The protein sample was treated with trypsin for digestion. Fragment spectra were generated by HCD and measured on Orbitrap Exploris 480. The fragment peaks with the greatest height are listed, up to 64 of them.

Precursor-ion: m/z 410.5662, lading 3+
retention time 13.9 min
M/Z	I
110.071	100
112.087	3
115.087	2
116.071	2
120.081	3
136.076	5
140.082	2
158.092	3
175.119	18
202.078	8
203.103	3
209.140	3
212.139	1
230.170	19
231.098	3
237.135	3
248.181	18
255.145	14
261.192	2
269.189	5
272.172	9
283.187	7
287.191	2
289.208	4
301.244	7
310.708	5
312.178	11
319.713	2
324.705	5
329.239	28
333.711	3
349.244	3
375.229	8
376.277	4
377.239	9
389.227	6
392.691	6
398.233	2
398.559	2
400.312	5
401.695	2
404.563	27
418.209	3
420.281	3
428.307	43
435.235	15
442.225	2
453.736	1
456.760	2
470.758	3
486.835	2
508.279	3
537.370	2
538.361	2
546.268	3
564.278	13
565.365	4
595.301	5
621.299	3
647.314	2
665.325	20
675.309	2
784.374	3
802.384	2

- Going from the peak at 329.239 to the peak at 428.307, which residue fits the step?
  A difference of 99.068 is observed; it matches valine (V), residue mass 99.068.

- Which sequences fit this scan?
  (tmt)-VVHTEYPR [near certain]

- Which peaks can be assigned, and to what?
  110.07 immonium H | 112.09 immonium R-17 | 136.08 immonium Y | 158.09 y1-17 | 175.12 y1 | 203.10 internal TE-28 | 209.14 internal VH-28 | 230.17 cleaved tag | 231.10 internal TE | 237.14 internal VH | 255.15 y2-17 | 272.17 y2 | 283.19 b3^2 | 301.24 a1 | 324.71 b4-18^2 | 329.24 b1 | 333.71 b4^2 | 389.23 b5-18^2 | 392.69 y6-18^2 | 398.23 b5^2 | 400.31 a2 | 401.70 y6^2 | 404.56 parent-18^3 | 418.21 y3-17 | 428.31 b2 | 435.24 y3 | 442.23 y7-18^2 | 470.76 b6-18^2 | 537.37 a3 | 546.27 y4-18 | 564.28 y4 | 565.37 b3 | 647.31 y5-18 | 665.33 y5 | 784.37 y6-18 | 802.38 y6

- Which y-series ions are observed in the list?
  y1, y2, y3, y4, y5 and y6.

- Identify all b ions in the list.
  b1, b2, b3, b4 and b5.